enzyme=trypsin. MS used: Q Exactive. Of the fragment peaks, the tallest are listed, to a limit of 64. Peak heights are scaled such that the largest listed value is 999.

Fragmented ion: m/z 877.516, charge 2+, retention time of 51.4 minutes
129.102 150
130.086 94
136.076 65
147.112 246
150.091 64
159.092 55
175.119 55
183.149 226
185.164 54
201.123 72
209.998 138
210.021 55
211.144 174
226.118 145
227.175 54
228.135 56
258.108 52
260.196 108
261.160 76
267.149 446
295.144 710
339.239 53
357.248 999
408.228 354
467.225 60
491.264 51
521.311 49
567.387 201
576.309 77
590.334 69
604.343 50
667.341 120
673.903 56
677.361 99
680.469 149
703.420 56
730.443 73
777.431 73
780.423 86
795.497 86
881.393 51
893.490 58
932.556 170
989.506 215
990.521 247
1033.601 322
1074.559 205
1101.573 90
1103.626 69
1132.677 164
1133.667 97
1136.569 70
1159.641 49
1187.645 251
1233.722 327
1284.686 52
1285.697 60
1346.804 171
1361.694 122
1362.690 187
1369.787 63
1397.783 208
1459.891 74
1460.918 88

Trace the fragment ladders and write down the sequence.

The precursor ion (m/z 877.516, charge 2+) has a neutral mass of 1753.017 Da.

y-ion ladder, read starting at the C-terminus, from H2O plus a proton (19.018):
y1 147.112: +128.094 = K
y2 260.196: +113.084 = L/I
y3 357.248: +97.052 = P
y5 567.387: +210.139 = a gap that may be L/I + P (this step gives no order)
y6 680.469: +113.082 = L/I
y7 795.497: +115.028 = D
y8 932.556: +137.059 = H
y9 1033.601: +101.045 = T
y10 1132.677: +99.076 = V
y11 1233.722: +101.045 = T
y12 1346.804: +113.082 = L/I
y13 1459.891: +113.087 = L/I
Whole peptide (MH+) minus the last y ion: 294.13 = tentatively F + F

From a start of one proton (1.007), the b ions read from the N-terminal end:
b2 295.144: +294.137 = tentatively F + F
b3 408.228: +113.084 = L/I
b4 521.311: +113.083 = L/I
b? 1074.559: +553.248 = an unresolved gap
b? 1187.645: +113.086 = L/I
b? 1284.686: +97.041 = P
b? 1397.783: +113.097 = L/I
What is left from the last b ion to MH+ less water: 338.23 = an unresolved gap

From these steps alone: [gap 294.137]LLTVTHDLPLPLK. I and L are not distinguished.

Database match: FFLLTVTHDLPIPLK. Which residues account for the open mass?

- FF: calculated 294.137, observed 294.137
The whole peptide comes to 1753.018 Da, against 1753.017 measured.

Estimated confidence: 99%
Assignments:
357.248: y3
295.144: b2
267.149: a2
408.228: b3
1233.722: y11
1033.601: y9
1187.645: b10
147.112: y1
183.149: int. LP-CO
1397.783: b12
1074.559: b9
567.387: y5
211.144: int. LP
1346.804: y12
932.556: y8
1132.677: y10
129.102: y1-H2O
680.469: y6
260.196: y2
130.086: y1-NH3
795.497: y7
261.160: int. FL
1459.891: y13
730.443: y13^2
201.123: int. TV
1369.787: a12
467.225: int. THDL
1285.697: b11 13C
673.903: y12^2
703.420: b6-H2O
227.175: int. LL
339.239: y3-H2O
1284.686: b11
604.343: b5-H2O
1159.641: a10
521.311: b4